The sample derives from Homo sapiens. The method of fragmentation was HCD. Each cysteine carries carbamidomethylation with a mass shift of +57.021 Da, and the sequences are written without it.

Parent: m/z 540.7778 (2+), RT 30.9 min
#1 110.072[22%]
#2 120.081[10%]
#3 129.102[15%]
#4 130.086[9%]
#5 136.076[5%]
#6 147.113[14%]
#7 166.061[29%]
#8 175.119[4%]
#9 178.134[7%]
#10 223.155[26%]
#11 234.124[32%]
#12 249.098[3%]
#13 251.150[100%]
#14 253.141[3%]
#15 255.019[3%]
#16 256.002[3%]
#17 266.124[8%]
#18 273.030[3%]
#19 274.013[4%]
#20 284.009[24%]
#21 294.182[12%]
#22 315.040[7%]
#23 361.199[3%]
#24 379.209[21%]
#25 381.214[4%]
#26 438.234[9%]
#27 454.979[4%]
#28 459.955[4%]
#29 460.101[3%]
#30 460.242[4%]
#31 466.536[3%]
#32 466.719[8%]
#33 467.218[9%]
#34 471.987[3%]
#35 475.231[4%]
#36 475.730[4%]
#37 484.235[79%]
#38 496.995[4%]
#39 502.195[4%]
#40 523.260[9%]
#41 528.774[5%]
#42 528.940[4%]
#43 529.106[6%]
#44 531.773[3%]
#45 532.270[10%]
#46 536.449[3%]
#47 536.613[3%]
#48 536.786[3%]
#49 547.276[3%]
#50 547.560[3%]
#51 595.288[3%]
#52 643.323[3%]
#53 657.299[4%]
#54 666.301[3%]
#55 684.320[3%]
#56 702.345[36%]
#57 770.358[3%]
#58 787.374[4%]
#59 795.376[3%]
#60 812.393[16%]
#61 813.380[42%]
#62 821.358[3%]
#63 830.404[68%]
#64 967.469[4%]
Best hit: LHQYTGSFK - 99%
Monoisotopic mass: 1079.5400 Da
Precursor mass error: +1.0 ppm
Intensity explained: 69%
Bonds covered: 7 of 8
From protein: Cyclin-dependent kinase 17 (CDK17, Q00537)
Fragment ions:
110.072,imm H
120.081,imm F
129.102,y1-H2O
130.086,y1-NH3
136.076,imm Y
147.113,y1
223.155,a2
251.150,b2
266.124,internal HQ
294.182,y2
361.199,b3-H2O
379.209,b3
381.214,y3
438.234,y4
475.231,y8-H2O^2+
475.730,y8-H2O^2+ 13C
484.235,y8^2+
531.773,p-H2O^2+
643.323,b5
702.345,y6
787.374,b7
812.393,y7-H2O
813.380,y7-NH3
830.404,y7
967.469,y8